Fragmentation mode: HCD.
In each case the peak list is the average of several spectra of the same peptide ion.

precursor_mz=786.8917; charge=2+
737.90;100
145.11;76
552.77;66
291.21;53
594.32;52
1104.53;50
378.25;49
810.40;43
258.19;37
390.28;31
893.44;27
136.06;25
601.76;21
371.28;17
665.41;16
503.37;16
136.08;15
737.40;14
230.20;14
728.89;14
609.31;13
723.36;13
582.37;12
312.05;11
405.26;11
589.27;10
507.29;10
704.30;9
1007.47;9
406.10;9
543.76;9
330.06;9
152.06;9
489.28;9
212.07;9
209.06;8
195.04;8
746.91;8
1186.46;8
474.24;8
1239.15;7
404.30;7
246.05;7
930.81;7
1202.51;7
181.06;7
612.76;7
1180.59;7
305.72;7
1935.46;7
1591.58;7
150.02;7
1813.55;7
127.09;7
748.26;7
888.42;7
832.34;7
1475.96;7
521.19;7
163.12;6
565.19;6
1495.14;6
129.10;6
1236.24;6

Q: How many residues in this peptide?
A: The peptide has 11 residues.

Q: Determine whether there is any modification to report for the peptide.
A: Yes, this peptide has an iTRAQ 4-plex tag on the N-terminus, phosphorylation on T5 and an iTRAQ 4-plex tag on K11.

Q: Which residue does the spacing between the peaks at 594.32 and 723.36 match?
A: The residue mass of glutamate (E) is 129.04, which matches the gap of 129.04.

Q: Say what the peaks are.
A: 291.21 [y1]; 378.25 [y2]; 507.29 [y3]; 594.32 [y4]; 723.36 [y5]; 810.40 [y6]; 1202.51 [y9]; 601.76 [y9++]; 258.19 [b1]; 371.28 [b2]; 582.37 [b4]; 489.28 [y3-H2O]; 893.44 [y7-H3PO4]; 1007.47 [y8-H3PO4]; 1104.53 [y9-H3PO4]; 552.77 [y9-H3PO4++]; 609.31 [y10-H3PO4++]; 665.41 [b5-H3PO4]; 230.20 [a1]; 737.90 [prec-H3PO4++]; 145.11 [tag ion]

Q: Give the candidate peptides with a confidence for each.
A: {"(itraq4)-LIPNT(ph)SESESK(itraq4)": 0.95, "(itraq4)-LIPNTS(ph)ESESK(itraq4)": 0.05}
The peaks do not settle the modification site.

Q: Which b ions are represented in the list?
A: b1, b2 and b4.

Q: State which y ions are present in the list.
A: y1, y2, y3, y4, y5, y6 and y9.

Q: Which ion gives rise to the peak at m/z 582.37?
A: m/z 582.37: b4, the first 4 residues (LIPN), charge 1+.

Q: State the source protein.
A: 14-3-3 protein I (14-3-3I, C0H4V6), residues 120 to 130.